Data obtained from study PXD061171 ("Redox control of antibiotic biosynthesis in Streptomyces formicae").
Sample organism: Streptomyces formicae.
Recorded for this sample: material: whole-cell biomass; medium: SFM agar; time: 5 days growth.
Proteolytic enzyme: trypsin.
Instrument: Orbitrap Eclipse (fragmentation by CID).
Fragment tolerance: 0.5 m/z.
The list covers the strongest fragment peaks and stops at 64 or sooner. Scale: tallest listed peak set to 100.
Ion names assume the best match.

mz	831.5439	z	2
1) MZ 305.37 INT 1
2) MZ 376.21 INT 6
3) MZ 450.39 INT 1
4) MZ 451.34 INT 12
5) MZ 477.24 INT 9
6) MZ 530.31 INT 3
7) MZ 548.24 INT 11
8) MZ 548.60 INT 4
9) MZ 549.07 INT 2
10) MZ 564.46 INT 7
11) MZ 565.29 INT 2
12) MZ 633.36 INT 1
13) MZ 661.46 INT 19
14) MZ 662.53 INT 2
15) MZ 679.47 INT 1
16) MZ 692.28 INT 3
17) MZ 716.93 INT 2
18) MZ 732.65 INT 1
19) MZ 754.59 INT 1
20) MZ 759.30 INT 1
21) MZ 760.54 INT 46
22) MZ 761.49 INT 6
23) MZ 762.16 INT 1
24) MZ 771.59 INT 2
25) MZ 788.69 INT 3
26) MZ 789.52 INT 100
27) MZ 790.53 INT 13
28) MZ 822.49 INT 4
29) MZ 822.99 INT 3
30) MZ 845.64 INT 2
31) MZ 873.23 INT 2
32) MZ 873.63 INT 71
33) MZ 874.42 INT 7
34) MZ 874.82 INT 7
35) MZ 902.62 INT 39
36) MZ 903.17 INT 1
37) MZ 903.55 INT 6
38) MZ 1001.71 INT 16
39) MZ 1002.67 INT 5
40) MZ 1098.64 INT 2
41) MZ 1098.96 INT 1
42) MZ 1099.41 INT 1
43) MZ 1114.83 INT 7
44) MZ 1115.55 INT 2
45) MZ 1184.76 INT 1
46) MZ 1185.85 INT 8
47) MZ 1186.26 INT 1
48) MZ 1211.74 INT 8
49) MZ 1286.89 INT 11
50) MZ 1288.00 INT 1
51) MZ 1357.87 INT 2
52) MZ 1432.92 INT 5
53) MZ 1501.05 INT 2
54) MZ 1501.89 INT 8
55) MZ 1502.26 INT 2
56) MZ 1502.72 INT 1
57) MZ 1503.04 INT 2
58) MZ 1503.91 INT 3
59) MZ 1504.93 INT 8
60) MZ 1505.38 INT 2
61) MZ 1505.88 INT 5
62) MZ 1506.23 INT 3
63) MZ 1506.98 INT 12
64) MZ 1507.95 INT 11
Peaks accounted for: 376.21 b1, 451.34 y1, 477.24 b2, 530.31 b3-H2O, 548.24 b3, 564.46 y2, 565.29 y2 13C, 661.46 b4, 662.53 b4 13C, 760.54 b5, 761.49 b5 13C, 789.52 y4, 790.53 y4 13C, 822.49 p-H2O²⁺, 845.64 a6, 873.63 b6, 902.62 y5, 1001.71 y6, 1002.67 y6 13C, 1114.83 y7, 1185.85 y8, 1211.74 b9, 1286.89 y9, 1288.00 y9 13C
Peptide call: [TMTpro]-ATALVLPQLK[TMTpro] (99%)
Modified residues: a TMTpro tag on the N-terminus and a TMTpro tag on K10
Calculated mass: 1661.0737 Da
Precursor error: -0.3 ppm
Intensity explained: 77%
Cleavages seen: 8 of 9
Neutral mass: 1661.073 Da
Order taken from the database: P7-Q8